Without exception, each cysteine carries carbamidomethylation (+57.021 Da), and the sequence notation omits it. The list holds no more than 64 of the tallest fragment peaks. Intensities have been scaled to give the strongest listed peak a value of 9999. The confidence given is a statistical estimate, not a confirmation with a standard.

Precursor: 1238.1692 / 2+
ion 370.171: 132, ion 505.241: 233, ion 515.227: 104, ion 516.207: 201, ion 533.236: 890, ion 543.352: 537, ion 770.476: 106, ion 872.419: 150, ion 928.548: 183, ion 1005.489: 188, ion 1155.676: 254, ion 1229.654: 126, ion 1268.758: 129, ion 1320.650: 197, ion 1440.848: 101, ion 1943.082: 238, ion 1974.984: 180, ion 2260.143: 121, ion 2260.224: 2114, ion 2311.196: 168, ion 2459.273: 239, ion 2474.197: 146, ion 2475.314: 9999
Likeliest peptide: TNPGYPIEYTAINIASNLPVTVK
How sure: good, 90%
PTMs: none | Calculated mass: 2474.3057 Da | Precursor error: +7.3 ppm | Explained intensity: 95% | Bonds covered: 10 of 22 | Observed mass: 2474.324 Da | Order taken from the database: T1-N2, P3-G4, P6-E8, T10-A11, N13-I14, A15-S16, N17-L18, P19-K23
Identified fragments: b4+ = 370.17; a5+ = 505.24; b5-H2O+ = 515.23; b5-NH3+ = 516.21; b5+ = 533.24; y5+ = 543.35; y7+ = 770.48; b8+ = 872.42; y9+ = 928.55; y11+ = 1155.68; p-NH3++ = 1229.65; y12+ = 1268.76; b12+ = 1320.65; y14+ = 1440.85; y18+ = 1943.08; y21+ = 2260.22; b22-H2O+ = 2311.20; p+ = 2475.31

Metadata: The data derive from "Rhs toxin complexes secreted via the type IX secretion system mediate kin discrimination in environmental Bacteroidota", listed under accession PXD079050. The origin of the sample is Chryseobacterium nematophagum. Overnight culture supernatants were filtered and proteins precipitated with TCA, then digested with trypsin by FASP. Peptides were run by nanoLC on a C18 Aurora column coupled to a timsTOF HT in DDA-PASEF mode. The sample: material: culture supernatant (secreted proteins); genotype: wild type; time: overnight culture; extract: TCA precipitation. The protein sample was treated with trypsin for digestion. The measurements were made on timsTOF HT.